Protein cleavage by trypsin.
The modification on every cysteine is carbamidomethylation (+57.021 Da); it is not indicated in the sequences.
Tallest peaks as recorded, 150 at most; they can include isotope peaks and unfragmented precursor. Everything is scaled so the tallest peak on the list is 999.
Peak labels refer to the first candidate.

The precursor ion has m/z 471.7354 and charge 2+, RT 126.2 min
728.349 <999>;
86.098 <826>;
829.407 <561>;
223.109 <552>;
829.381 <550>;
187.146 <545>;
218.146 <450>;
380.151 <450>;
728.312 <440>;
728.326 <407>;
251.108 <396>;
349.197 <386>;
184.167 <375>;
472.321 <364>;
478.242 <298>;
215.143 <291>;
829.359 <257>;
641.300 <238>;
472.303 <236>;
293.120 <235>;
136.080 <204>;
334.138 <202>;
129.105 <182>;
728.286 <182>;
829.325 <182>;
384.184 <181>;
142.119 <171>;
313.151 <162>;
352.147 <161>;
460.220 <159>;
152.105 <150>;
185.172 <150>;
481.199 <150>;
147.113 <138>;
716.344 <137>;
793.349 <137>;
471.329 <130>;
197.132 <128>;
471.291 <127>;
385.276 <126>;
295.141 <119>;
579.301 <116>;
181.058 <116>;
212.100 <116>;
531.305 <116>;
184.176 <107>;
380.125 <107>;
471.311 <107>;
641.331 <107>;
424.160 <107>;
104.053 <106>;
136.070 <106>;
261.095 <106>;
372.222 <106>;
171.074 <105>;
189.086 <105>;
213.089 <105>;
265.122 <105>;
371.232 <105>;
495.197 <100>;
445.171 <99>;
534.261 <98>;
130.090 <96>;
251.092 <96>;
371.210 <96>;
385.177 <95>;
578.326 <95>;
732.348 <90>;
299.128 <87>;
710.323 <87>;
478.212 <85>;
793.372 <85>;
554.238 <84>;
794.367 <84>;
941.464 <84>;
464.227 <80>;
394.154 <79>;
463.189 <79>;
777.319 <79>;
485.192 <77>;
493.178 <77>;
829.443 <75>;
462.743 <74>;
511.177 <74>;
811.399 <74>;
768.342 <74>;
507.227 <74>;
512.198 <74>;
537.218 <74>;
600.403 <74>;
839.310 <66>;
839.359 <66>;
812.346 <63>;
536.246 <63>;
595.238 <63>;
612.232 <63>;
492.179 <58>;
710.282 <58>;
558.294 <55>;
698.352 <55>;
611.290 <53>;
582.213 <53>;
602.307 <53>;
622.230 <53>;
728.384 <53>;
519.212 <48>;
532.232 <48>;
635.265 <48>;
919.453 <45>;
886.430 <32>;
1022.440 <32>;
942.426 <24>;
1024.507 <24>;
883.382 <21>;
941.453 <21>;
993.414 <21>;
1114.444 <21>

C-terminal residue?
K = lysine.

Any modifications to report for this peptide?
No, none.

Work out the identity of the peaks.
86.098 [L/I immonium]; 104.053 [M immonium]; 129.105 [y1-H2O+]; 130.090 [y1-NH3+]; 147.113 [y1+]; 187.146 [a2+]; 197.132 [b2-H2O+]; 215.143 [b2+]; 218.146 [y2+]; 334.138 [internal TSY-H2O]; 349.197 [y3+]; 352.147 [internal TSY]; 380.151 [internal SYE]; 424.160 [internal YEM]; 460.220 [y4-H2O+]; 462.743 [p-H2O++]; 478.242 [y4+]; 481.199 [internal TSYE]; 495.197 [internal YEMA]; 641.300 [y5+]; 710.323 [y6-H2O+]; 728.326 [y6+]; 811.399 [y7-H2O+]; 812.346 [y7-NH3+]; 829.381 [y7+]

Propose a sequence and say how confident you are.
{"LTSYEMAK": 0.99}

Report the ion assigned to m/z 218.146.
The ion y2+ accounts for m/z 218.146: the last 2 residues (AK), charge 1+.